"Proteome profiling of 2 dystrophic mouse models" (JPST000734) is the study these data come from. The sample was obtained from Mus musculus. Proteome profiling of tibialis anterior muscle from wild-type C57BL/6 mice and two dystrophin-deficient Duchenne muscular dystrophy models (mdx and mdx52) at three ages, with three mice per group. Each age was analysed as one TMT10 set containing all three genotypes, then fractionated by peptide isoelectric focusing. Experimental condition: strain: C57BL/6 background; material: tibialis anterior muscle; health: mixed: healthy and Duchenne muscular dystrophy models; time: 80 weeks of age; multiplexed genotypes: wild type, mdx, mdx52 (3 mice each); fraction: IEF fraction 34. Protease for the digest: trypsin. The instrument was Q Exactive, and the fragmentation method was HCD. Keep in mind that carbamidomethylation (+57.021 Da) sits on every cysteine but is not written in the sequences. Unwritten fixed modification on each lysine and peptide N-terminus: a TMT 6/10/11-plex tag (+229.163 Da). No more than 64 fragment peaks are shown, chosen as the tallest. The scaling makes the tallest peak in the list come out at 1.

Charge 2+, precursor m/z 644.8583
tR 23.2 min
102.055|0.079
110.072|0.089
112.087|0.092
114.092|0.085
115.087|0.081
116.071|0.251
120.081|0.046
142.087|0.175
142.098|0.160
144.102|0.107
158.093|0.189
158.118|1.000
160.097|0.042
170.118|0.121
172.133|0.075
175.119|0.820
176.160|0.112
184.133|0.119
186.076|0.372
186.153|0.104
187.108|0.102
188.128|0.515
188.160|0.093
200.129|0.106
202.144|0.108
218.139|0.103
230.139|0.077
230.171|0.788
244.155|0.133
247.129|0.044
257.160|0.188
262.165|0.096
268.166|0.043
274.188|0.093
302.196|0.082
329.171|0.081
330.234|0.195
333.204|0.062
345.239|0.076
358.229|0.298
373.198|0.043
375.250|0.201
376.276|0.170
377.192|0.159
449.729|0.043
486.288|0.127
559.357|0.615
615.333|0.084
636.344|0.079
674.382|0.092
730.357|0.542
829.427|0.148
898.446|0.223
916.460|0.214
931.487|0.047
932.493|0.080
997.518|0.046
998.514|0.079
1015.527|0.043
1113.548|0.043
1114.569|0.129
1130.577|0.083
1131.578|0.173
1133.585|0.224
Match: QQEDVSVVR - 0.99
Modified residues: only the fixed ones | Theoretical neutral mass: 1287.6986 Da | Mass error: +2.7 ppm | Matched intensity: 45% | Cleavages seen: 8 of 8 | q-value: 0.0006 | Organism: Mus musculus | Neutral mass: 1287.702 Da | Residues the ladder does not order: none
Fragment ions: 102.06 E immonium, 112.09 R-NH3 immonium, 158.09 y1-NH3, 175.12 y1, 230.17 intact tag, 257.16 y2-NH3, 274.19 y2, 330.23 a1, 358.23 b1, 486.29 b2, 559.36 y5, 615.33 b3, 636.34 prec-NH3²⁺, 674.38 y6, 730.36 b4, 829.43 b5, 898.45 b6-H2O, 916.46 b6, 931.49 y8, 997.52 b7-H2O, 1015.53 b7